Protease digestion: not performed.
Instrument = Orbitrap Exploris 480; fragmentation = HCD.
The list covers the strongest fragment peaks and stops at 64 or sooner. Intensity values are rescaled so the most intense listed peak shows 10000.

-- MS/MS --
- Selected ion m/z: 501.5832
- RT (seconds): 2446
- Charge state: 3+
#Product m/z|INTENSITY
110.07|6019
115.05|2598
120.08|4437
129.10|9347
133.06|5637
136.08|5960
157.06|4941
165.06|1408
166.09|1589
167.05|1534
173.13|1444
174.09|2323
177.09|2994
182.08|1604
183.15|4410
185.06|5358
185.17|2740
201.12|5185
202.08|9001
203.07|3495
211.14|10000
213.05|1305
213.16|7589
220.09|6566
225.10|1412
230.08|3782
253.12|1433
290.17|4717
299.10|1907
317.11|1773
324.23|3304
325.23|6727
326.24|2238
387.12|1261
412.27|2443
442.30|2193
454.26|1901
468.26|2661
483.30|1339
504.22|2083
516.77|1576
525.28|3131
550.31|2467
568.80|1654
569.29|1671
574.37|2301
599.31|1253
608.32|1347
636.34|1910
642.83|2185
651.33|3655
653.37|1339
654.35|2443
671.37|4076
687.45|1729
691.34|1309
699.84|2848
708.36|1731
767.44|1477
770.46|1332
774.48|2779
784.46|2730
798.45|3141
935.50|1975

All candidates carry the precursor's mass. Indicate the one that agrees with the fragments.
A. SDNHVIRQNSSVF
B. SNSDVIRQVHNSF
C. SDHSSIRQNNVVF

Select B (SNSDVIRQVHNSF). Tally of matched b and y ions: 4 for A, 8 for B and 3 for C.

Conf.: 99%
Ion assignments:
110.07 imm H
120.08 imm F
166.09 y1
174.09 a2
185.06 b2-NH3
202.08 b2
253.12 y2
299.10 NSD-H2O internal
317.11 NSD internal
387.12 b4-NH3
504.22 y4
550.31 y9++
568.80 b10++
599.31 y10-NH3++
642.83 y11-NH3++
651.33 y11++
699.84 y12-NH3++
708.36 y12++